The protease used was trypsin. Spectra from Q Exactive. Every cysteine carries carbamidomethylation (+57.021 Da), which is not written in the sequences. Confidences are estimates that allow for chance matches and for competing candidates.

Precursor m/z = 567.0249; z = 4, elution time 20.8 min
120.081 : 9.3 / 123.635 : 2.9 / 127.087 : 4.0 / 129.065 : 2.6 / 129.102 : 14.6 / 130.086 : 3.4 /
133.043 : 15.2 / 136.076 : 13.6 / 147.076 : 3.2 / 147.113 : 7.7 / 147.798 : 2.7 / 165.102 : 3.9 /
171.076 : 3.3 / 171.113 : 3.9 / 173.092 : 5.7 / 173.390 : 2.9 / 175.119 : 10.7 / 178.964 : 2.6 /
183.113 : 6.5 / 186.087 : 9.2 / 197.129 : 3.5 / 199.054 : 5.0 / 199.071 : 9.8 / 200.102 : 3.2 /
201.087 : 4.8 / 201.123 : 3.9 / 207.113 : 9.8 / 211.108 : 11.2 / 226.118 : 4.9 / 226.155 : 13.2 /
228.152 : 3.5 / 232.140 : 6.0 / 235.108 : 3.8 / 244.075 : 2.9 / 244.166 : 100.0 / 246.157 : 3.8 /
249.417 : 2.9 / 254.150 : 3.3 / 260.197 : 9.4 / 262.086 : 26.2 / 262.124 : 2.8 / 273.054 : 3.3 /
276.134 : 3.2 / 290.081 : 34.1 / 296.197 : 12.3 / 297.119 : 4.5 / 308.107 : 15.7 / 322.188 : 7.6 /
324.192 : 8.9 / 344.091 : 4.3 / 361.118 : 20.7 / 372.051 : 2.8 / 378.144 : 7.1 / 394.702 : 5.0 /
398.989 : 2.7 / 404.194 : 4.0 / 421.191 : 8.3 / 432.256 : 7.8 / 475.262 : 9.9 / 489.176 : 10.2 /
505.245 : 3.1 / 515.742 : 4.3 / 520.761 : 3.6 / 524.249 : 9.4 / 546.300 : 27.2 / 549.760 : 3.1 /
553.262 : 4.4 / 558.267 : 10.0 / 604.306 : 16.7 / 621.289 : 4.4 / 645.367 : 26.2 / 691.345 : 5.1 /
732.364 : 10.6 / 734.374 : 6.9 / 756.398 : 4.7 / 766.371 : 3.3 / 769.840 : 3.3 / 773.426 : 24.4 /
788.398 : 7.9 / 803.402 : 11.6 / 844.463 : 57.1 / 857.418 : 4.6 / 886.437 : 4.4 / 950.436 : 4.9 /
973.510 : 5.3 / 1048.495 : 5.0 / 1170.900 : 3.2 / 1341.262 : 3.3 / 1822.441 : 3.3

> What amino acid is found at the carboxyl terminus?
R, that is, arginine.

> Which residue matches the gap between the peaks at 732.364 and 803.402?
Gap: 71.038 | Match: alanine (A) | Residue mass: 71.037

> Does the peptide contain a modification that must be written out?
Yes, the peptide bears oxidation on M13.

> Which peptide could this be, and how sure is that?
AYKEELEGQLGPM[+15.9949]AQETQAR (0.99)

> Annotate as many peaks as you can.
- y1, 175.119
- y2, 246.157
- y4, 475.262
- y5, 604.306
- y6, 732.364
- y7, 803.402
- y8, 950.436
- y9++, 524.249
- b2, 235.108
- b5, 621.289
- b6, 734.374
- b9, 1048.495
- y8-CH4SO, 886.437
- b9-H2O++, 515.742
- a2, 207.113
- immonium Y, 136.076

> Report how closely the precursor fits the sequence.
The error is -1.7 ppm, given a calculated m/z of 567.0259.

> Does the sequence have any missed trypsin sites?
1, located after K3.

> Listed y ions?
y1, y2, y4, y5, y6, y7, y8 and y9.

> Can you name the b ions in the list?
b2, b5, b6 and b9.